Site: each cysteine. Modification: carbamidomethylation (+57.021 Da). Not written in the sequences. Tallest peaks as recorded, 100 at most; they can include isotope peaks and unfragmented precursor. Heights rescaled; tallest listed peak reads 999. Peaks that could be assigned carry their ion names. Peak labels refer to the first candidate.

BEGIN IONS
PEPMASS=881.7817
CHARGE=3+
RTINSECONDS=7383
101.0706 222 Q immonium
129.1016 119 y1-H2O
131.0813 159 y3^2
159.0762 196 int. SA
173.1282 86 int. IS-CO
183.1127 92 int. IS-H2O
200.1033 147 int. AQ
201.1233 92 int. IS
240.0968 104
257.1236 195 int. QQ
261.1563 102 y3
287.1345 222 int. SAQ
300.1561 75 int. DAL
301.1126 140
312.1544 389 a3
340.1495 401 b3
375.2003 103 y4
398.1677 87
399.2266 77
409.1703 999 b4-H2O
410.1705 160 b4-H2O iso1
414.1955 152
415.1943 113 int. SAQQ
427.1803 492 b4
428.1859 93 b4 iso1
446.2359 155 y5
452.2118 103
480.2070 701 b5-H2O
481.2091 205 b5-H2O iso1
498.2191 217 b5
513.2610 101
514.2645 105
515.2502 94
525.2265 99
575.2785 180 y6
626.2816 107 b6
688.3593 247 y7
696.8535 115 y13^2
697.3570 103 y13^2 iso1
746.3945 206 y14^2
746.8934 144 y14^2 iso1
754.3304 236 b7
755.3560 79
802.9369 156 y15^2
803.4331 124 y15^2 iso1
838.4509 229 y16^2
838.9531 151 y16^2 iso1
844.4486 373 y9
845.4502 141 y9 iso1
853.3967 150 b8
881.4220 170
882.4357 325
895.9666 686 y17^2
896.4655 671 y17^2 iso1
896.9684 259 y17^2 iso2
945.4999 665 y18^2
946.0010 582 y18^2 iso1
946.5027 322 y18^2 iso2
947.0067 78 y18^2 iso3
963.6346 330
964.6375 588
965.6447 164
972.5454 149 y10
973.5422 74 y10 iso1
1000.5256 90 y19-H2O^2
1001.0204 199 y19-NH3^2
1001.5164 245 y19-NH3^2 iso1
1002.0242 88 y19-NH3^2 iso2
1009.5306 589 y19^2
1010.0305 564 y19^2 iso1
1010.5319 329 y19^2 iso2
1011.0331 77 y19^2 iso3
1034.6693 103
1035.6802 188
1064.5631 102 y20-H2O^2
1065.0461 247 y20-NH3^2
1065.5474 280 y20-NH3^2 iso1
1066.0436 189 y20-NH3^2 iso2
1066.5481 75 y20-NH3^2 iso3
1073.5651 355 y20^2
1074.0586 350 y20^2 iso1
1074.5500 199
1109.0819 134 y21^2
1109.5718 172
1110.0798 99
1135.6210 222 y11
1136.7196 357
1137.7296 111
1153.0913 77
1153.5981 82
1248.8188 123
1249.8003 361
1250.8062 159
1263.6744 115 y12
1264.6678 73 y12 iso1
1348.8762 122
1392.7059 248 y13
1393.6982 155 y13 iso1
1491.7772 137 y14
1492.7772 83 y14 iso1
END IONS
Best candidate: (-17.03)-QDISAQQVDALVEQYKGVIEANGGK
Probability: 99%
Modifications: cyclisation to pyroglutamate on the N-terminus | Theoretical neutral mass: 2642.3188 Da | Error: +1.7 ppm | Explained intensity: 78% | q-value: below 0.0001 | Order not fixed by the main ion series: Q1-I3, G17-V18, G23-K25
Probable second peptide in the scan: GQDLVITAPVVALPLVR (2+, m/z 881.03): 301.1126: b3 | 414.1955: b4 | 963.6346: y9 | 1034.6693: y10

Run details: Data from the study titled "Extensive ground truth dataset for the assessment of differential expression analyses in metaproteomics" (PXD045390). Digestion protease: trypsin. Fragmentation: HCD; instrument: Orbitrap Exploris 480.